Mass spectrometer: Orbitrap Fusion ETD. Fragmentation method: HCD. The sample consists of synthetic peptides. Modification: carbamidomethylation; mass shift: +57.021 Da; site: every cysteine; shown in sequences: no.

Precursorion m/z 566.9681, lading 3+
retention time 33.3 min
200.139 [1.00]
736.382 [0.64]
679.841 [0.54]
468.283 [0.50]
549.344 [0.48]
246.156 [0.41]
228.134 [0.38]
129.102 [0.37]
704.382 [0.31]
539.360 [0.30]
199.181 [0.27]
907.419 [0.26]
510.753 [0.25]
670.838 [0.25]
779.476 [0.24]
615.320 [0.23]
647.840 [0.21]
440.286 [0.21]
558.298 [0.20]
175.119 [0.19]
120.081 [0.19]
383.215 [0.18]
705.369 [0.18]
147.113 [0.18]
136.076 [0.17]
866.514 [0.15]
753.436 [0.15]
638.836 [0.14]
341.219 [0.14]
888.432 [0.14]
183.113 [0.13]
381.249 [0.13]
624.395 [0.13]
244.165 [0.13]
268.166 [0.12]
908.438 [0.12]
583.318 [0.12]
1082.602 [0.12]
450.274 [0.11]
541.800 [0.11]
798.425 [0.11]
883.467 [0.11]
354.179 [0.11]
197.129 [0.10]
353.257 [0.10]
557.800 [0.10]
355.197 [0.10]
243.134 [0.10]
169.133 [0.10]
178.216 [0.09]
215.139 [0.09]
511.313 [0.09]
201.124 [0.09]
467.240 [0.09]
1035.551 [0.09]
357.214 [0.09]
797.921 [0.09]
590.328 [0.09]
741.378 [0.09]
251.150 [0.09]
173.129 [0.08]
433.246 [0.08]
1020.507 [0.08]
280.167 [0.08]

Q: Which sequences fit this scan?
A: {"NLIEM[Oxidation]SELEIKHAR": "99%"}

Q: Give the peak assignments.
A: y1 (175.119); y2 (246.156); y3 (383.215); y4 (511.313); y5 (624.395); y6 (753.436); y7 (866.514); y9 (1082.602); y9^2+ (541.800); y10^2+ (615.320); y11^2+ (679.841); y12^2+ (736.382); b2 (228.134); b3 (341.219); y10-CH4SO^2+ (583.318); y11-CH4SO^2+ (647.840); y11-H2O^2+ (670.838); y12-CH4SO^2+ (704.382); a2 (200.139)

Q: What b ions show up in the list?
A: b2 and b3.

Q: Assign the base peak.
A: Assignment for m/z 200.139: a2, i.e. the first 2 residues (NL), charge 1+, minus CO.

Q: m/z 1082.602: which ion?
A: The signal at m/z 1082.602 corresponds to y9, namely the last 9 residues (SELEIKHAR), charge 1+.